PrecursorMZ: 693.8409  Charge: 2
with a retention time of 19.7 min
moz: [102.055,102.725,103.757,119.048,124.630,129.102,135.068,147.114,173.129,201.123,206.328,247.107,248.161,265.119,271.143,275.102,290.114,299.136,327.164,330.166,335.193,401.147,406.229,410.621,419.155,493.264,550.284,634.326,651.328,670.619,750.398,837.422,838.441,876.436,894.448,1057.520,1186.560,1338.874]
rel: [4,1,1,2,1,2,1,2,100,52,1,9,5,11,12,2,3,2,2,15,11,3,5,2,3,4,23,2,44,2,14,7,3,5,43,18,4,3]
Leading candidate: SLEYGSVTGSASTK (prob. 0.99)
PTMs: none; Calculated monoisotopic mass: 1385.6674 Da; Intensity explained: 84%; Source protein: Transmembrane protein (ACA1_380770, L8GMU6); Position in protein: 186-199; Observed mass: 1385.667 Da
Assignments:
imm(E)	102.055
y1-H2O	129.102
y1	147.114
a2	173.129
b2	201.123
y2	248.161
b3	330.166
y3	335.193
y4	406.229
y5	493.264
y6	550.284
y7	651.328
y8	750.398
y9	837.422
y10-H2O	876.436
y10	894.448
y11	1057.520
y12	1186.560

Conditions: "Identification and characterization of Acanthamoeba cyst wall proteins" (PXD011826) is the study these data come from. Species of origin: Acanthamoeba castellanii str. Neff. Conditions of this sample: strain: Neff; material: purified mature cyst walls. The proteins had been digested by trypsin.